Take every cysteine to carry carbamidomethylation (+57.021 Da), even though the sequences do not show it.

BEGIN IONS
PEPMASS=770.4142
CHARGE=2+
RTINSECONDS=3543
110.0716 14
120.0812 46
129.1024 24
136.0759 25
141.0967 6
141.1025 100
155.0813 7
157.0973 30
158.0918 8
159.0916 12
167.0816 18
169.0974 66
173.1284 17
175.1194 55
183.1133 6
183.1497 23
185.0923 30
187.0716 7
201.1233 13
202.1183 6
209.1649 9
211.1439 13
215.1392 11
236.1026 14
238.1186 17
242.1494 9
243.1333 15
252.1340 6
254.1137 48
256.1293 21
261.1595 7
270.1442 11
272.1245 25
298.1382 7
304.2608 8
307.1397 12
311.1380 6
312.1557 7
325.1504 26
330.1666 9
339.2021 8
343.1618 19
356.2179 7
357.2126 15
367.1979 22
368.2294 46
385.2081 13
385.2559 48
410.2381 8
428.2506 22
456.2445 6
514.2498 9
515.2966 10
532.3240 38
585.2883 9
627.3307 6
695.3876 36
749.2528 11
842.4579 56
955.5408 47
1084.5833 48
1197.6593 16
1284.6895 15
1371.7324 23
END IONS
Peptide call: APSSLELFYFPIR (very high, 99%)
Modified residues: none
Elemental formula: C75H110N16O19
Monoisotopic mass: 1538.8133 Da
Share of listed intensity explained: 84%
Bond coverage: 10 of 12
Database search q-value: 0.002
Cleavage: one end was not made by the enzyme
Ion assignments: 120.0812 imm(F), 136.0759 imm(Y), 141.1025 a2, 157.0973 int(PS-CO), 158.0918 y1-NH3, 167.0816 int(PS-H2O), 169.0974 b2, 173.1284 int(SL-CO), 175.1194 y1, 183.1133 int(SL-H2O), 183.1497 int(PI-CO), 185.0923 int(PS), 201.1233 int(SL), 211.1439 int(PI), 215.1392 int(LE-CO), 238.1186 b3-H2O, 243.1333 int(LE), 254.1137 int(PSS-H2O), 256.1293 b3, 261.1595 int(LF), 272.1245 int(PSS), 311.1380 int(FY), 312.1557 int(SLE-H2O), 325.1504 b4-H2O, 330.1666 int(SLE), 343.1618 b4, 356.2179 int(LEL), 368.2294 y3-NH3, 385.2081 int(PSSL), 385.2559 y3, 428.2506 a5, 456.2445 b5, 514.2498 int(PSSLE), 515.2966 y4-NH3, 532.3240 y4, 585.2883 b6, 627.3307 int(PSSLEL), 695.3876 y5, 842.4579 y6, 955.5408 y7, 1084.5833 y8, 1197.6593 y9, 1284.6895 y10, 1371.7324 y11

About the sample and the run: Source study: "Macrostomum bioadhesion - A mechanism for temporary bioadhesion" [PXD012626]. The sample analysed here came from Macrostomum lignano. Conditions of this sample: strain: DV1. Digested with trypsin. Tandem mass spectra were obtained on Q Exactive by means of HCD fragmentation.